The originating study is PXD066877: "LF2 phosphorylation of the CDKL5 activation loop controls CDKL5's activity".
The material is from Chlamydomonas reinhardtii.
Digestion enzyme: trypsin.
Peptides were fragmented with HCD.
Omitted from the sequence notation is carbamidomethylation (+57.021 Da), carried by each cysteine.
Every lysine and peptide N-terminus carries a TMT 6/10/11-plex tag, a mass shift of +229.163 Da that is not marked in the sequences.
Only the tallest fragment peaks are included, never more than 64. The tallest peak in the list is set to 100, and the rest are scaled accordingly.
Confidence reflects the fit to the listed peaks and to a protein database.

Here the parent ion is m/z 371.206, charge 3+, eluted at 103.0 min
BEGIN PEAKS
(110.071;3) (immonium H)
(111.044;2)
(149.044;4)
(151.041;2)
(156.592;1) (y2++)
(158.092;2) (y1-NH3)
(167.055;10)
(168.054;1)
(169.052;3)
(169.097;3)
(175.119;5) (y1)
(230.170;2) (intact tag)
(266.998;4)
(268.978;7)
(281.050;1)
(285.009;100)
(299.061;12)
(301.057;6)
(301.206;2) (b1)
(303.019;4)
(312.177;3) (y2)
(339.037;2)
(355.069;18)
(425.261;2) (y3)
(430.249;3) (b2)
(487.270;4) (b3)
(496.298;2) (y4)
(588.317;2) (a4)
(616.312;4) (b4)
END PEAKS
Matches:
1. AEGEALHR - 90%
Molecular formula: C44[13C]4H79N14[15N]O15
Monoisotopic mass: 1110.5985 Da
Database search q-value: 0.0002
Protein match: Uncharacterized protein (CHLRE_04g225200v5, A0A2K3DUK2)
Species: Chlamydomonas reinhardtii
Residues the ladder does not order: none